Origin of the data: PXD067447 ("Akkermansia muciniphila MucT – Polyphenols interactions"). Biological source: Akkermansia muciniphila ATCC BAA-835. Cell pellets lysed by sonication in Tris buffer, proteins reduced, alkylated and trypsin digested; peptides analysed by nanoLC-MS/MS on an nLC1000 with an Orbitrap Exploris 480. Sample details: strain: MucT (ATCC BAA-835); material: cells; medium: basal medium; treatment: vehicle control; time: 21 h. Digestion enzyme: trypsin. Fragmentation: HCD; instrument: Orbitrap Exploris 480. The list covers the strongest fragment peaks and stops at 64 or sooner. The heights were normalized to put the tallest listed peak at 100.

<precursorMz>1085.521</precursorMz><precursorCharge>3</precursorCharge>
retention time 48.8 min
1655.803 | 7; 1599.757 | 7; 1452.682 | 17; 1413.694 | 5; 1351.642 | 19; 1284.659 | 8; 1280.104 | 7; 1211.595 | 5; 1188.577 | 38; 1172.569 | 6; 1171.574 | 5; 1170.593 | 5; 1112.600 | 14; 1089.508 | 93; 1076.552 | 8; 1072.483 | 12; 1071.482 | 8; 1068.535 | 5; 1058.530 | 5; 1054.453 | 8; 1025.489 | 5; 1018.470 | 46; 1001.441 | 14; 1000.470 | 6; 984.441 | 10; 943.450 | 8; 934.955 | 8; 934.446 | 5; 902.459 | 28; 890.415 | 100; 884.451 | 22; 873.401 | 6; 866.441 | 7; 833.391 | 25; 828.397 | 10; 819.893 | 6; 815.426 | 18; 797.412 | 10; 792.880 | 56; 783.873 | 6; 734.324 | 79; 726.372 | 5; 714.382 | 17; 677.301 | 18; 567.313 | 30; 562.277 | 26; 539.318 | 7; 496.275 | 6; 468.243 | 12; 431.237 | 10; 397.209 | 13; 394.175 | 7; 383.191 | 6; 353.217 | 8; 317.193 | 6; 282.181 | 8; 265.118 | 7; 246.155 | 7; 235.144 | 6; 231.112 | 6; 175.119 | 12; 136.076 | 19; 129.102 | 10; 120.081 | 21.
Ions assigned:
* 890.415 = y9
* 1089.508 = y11
* 734.324 = y7
* 1018.470 = y10
* 1188.577 = y12
* 567.313 = b6
* 902.459 = b9
* 562.277 = y5
* 833.391 = y8
* 884.451 = b9-H2O
* 120.081 = imm(F)
* 136.076 = imm(Y)
* 1351.642 = y13
* 815.426 = b8
* 677.301 = y6
* 714.382 = b7
* 1452.682 = y14
* 1001.441 = y10-NH3
* 1112.600 = b11
* 397.209 = int(PLAD)
* 175.119 = y1
* 468.243 = b5
* 1072.483 = y11-NH3
* 797.412 = b8-H2O
* 431.237 = y4
* 282.181 = b3
* 353.217 = b4
* 1284.659 = b13
* 1599.757 = y15
* 265.118 = int(TY)
* 1655.803 = b17
* 539.318 = a6
* 246.155 = y2
* 317.193 = y3
* 1000.470 = y10-H2O
* 383.191 = int(PLGD)
* 496.275 = int(PLADV)
* 1413.694 = b14
Best match: APLADVFTSPLGDENGAFTYVAQGVGDMNAAR
Chance of being right: 99%
Formula: C142H216N38O48S; Calculated mass: 3253.5350 Da; Explained intensity: 78%; Bonds covered: 25 of 31; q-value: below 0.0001; Order not shown by the fragments: A1-L3, P10-L11, G12-D13, N15-A17